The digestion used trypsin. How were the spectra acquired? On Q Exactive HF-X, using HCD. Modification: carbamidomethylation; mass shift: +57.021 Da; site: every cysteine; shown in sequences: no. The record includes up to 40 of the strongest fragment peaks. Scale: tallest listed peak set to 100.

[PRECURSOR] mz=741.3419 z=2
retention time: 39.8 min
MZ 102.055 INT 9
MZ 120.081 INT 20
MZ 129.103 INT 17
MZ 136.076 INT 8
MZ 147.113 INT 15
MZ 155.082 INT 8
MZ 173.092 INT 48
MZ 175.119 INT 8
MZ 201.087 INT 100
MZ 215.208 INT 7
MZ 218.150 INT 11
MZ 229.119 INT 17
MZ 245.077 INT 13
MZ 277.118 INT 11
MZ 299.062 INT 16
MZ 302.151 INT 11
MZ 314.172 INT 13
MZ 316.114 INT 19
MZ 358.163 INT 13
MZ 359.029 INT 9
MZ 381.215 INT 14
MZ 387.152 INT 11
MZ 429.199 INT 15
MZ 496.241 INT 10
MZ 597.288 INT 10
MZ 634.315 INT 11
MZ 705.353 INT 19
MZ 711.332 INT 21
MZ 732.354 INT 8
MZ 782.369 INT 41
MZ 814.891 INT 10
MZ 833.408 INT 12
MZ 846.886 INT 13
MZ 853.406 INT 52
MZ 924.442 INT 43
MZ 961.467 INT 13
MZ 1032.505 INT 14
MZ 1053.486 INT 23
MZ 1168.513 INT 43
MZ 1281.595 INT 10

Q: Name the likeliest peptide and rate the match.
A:
  AEIDEAAANTDYAK - secure, 99%

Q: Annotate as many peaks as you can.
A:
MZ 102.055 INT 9 imm(E)
MZ 120.081 INT 20 ?
MZ 129.103 INT 17 y_1-H2O
MZ 136.076 INT 8 imm(Y)
MZ 147.113 INT 15 y_1
MZ 155.082 INT 8 ?
MZ 173.092 INT 48 a_2
MZ 175.119 INT 8 ?
MZ 201.087 INT 100 b_2
MZ 215.208 INT 7 ?
MZ 218.150 INT 11 y_2
MZ 229.119 INT 17 internal ID
MZ 245.077 INT 13 internal DE
MZ 277.118 INT 11 ?
MZ 299.062 INT 16 ?
MZ 302.151 INT 11 ?
MZ 314.172 INT 13 b_3
MZ 316.114 INT 19 internal DEA
MZ 358.163 INT 13 internal EID
MZ 359.029 INT 9 ?
MZ 381.215 INT 14 y_3
MZ 387.152 INT 11 internal DEAA
MZ 429.199 INT 15 b_4
MZ 496.241 INT 10 y_4
MZ 597.288 INT 10 y_5
MZ 634.315 INT 11 ?
MZ 705.353 INT 19 ?
MZ 711.332 INT 21 y_6
MZ 732.354 INT 8 ?
MZ 782.369 INT 41 y_7
MZ 814.891 INT 10 ?
MZ 833.408 INT 12 ?
MZ 846.886 INT 13 ?
MZ 853.406 INT 52 y_8
MZ 924.442 INT 43 y_9
MZ 961.467 INT 13 ?
MZ 1032.505 INT 14 ?
MZ 1053.486 INT 23 y_10
MZ 1168.513 INT 43 y_11
MZ 1281.595 INT 10 y_12

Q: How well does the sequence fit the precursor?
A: m/z calculated: 741.3414. Resulting error: +0.7 ppm.

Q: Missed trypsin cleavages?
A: None were missed.